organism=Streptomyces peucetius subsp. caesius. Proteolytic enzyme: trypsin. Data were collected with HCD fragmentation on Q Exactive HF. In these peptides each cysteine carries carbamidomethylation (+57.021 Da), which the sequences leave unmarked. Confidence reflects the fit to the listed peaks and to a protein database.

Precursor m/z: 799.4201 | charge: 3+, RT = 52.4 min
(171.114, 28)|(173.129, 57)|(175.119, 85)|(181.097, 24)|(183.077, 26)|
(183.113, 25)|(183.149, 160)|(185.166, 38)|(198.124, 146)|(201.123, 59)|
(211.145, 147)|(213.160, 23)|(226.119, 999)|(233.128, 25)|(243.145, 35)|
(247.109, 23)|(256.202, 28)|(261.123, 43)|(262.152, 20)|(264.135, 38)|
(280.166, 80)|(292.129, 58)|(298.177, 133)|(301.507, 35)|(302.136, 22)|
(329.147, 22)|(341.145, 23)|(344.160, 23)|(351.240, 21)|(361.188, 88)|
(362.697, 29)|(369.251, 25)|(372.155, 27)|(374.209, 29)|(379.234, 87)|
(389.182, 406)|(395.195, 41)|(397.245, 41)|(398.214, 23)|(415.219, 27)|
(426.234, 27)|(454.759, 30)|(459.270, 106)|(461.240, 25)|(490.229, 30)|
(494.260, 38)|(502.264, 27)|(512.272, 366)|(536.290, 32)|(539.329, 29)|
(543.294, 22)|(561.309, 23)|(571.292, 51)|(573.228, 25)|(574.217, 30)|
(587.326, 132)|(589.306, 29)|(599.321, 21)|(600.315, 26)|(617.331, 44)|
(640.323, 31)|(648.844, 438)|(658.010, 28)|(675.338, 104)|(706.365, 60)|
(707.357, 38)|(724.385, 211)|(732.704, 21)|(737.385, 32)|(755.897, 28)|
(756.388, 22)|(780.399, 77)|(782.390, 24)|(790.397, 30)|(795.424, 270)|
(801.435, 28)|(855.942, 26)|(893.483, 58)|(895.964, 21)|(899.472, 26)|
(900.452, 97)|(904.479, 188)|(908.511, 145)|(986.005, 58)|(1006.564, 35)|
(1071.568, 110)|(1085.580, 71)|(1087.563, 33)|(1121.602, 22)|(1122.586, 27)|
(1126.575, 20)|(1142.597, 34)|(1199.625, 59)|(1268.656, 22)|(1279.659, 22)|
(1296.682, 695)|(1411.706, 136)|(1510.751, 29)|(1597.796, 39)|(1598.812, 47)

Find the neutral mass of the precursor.
2395.238 Da, i.e. (m/z − 1.00728) × 3.

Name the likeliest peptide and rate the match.
VTPQYPLSVDPGAYIAHQGNLR
Conf.: firm, 99%

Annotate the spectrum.
y1 (175.119), y4 (459.270), y5 (587.326), y6 (724.385), y6^2+ (362.697), y7 (795.424), y7^2+ (398.214), y8 (908.511), y8^2+ (454.759), y9 (1071.568), y9^2+ (536.290), y10 (1142.597), y11 (1199.625), y11^2+ (600.315), y12 (1296.682), y12^2+ (648.844), y13 (1411.706), y13^2+ (706.365), y14 (1510.751), y14^2+ (755.897), y15 (1597.796), y16^2+ (855.942), y17^2+ (904.479), y18^2+ (986.005), b2 (201.123), b3 (298.177), b4 (426.234), b5 (589.306), y6-NH3 (707.357), y12-NH3 (1279.659), y12-NH3^2+ (640.323), y15-H2O^2+ (790.397), y17-NH3^2+ (895.964), b2-H2O (183.113), b3-H2O (280.166), b5-H2O (571.292), a2 (173.129), int PL-CO (183.149), int PQ-CO (198.124), int PL (211.145), int PQ (226.119), int YP-CO (233.128), int YP (261.123), int QY-CO (264.135), int QY (292.129), int SVD (302.136), int DPGA (341.145), int YPL (374.209), int PQY (389.182), int PLSV (397.245), int LSVD (415.219), int YPLS (461.240), int TPQY (490.229), int QYPL (502.264), int PLSVD (512.272), int PQYPL (599.321), y15 M+1 (1598.812)